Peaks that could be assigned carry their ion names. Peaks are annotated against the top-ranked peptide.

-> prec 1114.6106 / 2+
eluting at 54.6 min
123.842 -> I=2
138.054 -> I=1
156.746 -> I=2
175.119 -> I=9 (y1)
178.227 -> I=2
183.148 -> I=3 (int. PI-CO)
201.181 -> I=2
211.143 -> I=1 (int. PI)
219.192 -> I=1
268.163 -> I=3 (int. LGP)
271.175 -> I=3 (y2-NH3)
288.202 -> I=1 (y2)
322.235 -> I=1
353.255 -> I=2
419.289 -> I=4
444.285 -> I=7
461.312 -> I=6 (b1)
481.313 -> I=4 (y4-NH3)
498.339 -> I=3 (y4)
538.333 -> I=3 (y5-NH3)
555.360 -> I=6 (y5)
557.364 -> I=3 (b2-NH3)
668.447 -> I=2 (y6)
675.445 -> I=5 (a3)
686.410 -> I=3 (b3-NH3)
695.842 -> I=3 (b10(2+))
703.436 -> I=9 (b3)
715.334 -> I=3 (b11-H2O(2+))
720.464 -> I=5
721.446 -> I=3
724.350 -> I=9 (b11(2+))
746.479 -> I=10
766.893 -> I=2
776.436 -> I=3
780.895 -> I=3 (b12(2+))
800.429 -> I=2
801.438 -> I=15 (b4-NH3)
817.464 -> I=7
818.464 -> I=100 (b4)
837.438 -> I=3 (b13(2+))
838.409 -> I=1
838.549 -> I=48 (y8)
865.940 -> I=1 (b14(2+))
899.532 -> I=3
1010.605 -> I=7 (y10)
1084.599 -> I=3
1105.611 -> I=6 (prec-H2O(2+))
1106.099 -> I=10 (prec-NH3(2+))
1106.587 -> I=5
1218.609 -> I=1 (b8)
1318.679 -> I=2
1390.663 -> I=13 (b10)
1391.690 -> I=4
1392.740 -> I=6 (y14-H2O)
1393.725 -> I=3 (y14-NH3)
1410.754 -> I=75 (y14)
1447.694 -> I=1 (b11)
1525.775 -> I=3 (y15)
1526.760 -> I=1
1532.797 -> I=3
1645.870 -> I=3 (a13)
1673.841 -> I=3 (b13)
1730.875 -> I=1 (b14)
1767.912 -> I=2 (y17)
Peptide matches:
1) [iTRAQ8plex]-RLEDPSSEGDGILGPIIR, probability 0.99
Calculated monoisotopic mass: 2227.2115 Da
Precursor error: -2.2 ppm
Cleavages seen: 11 of 17
Measured neutral mass: 2227.207 Da

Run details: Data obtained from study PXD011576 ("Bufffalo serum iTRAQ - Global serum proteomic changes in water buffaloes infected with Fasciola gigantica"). Sample organism: Bos taurus. The study examines how infection with the liver fluke Fasciola gigantica changes the serum proteome of water buffaloes, in search of diagnostic biomarkers. Infected and mock-infected buffaloes were sampled at 3, 42 and 70 days post-infection, and pooled serum samples were compared by iTRAQ 8-plex labelling. Selected proteins were then validated by PRM. Cleaved with trypsin. How were the spectra acquired? On LTQ Orbitrap, using HCD.